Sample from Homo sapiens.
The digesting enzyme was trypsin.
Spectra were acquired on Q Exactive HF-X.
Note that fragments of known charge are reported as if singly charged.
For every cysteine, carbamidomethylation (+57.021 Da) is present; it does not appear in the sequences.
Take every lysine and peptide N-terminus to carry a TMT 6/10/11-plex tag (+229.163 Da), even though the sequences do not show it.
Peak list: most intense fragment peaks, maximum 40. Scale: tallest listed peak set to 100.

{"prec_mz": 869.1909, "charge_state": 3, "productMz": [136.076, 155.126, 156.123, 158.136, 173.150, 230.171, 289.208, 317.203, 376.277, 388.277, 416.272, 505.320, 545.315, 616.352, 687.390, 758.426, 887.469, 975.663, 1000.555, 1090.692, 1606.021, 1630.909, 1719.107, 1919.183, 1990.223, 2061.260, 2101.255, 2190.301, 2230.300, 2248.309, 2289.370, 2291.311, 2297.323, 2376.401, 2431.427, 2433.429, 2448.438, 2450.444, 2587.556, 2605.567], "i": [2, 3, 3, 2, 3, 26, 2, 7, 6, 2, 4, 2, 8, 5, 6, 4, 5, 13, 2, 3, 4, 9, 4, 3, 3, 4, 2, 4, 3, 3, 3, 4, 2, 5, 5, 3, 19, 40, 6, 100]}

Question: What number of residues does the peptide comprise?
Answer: 16 residues long.

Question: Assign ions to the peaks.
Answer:
376.277,y1
505.320,y2
975.663,y4
1090.692,y5
1606.021,y8
1719.107,y9
1919.183,y11
1990.223,y12
2061.260,y13
2190.301,y14
2289.370,y15
317.203,b1
416.272,b2
545.315,b3
616.352,b4
687.390,b5
758.426,b6
887.469,b7
1000.555,b8
1630.909,b12
2101.255,b14
2230.300,b15
289.208,a1
388.277,a2
2605.567,p
230.171,tag ion

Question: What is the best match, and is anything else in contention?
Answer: SVEAAAELSAKDLKEK
Probability correct: 99%

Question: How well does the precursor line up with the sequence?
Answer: Computed m/z 869.1909, giving 0.0 ppm error.

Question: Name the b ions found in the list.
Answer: b1, b2, b3, b4, b5, b6, b7, b8, b12, b14 and b15.

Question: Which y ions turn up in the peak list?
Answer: y1, y2, y4, y5, y8, y9, y11, y12, y13, y14 and y15.